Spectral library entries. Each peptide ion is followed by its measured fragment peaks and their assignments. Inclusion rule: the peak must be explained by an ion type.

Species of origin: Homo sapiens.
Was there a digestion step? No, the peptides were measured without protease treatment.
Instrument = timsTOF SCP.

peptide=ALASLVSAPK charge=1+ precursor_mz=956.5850
244.169: 0.64 = y2
272.165: 0.37 = LAS internal
315.203: 0.20 = y3
402.236: 0.62 = y4
428.291: 0.32 = a5
438.273: 1.00 = b5-H2O
456.285: 0.80 = b5
483.292: 0.31 = y5-H2O
501.302: 0.71 = y5
527.352: 0.46 = a6
555.353: 0.38 = b6
614.388: 0.80 = y6
624.375: 0.51 = b7-H2O
772.457: 0.25 = y8
938.562: 0.22 = precursor-H2O
Estimated probability: 99%